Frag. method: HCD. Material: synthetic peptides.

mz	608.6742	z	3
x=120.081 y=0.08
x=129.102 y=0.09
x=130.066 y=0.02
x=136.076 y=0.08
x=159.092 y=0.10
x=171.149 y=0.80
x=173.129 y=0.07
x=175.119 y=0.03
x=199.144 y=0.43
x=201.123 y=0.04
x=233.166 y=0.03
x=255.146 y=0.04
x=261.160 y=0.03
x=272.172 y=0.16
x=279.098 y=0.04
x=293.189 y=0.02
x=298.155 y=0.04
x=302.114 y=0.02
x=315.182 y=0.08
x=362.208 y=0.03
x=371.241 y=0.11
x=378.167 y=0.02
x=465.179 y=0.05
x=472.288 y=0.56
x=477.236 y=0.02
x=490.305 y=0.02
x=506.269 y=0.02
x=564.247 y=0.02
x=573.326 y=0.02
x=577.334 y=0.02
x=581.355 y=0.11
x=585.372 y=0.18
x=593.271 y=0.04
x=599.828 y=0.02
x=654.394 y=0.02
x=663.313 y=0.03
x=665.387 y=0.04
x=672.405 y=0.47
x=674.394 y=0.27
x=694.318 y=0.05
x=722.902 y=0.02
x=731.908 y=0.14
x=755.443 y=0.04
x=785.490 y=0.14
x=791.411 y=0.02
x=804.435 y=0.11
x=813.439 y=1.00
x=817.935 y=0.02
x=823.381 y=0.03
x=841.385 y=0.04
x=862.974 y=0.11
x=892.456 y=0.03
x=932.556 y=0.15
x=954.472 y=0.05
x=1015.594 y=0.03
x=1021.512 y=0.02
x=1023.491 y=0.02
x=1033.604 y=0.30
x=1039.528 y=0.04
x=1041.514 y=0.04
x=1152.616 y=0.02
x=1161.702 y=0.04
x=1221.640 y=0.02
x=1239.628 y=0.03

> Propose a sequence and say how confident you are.
VVYDWKTFLSITVPR
Posterior probability: 0.99
Runners-up: nothing close

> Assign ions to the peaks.
175.119  y1
272.172  y2
371.241  y3
472.288  y4
585.372  y5
293.189  y5 2+
672.405  y6
785.490  y7
932.556  y8
1033.604  y9
1161.702  y10
581.355  y10 2+
674.394  y11 2+
731.908  y12 2+
813.439  y13 2+
862.974  y14 2+
199.144  b2
362.208  b3
477.236  b4
663.313  b5
791.411  b6
892.456  b7
1039.528  b8
1152.616  b9
255.146  y2-NH3
654.394  y6-H2O
1015.594  y9-H2O
665.387  y11-H2O 2+
722.902  y12-H2O 2+
804.435  y13-H2O 2+
1021.512  b8-H2O
1221.640  b10-H2O
171.149  a2
173.129  LS-CO internal
201.123  LS internal
233.166  FL-CO internal
261.160  FL internal
279.098  YD internal
302.114  DW internal
315.182  WK internal
378.167  VYD internal
465.179  YDW internal
490.305  KTFL internal
564.247  VYDW internal
593.271  YDWK internal
120.081  imm(F)
136.076  imm(Y)
159.092  imm(W)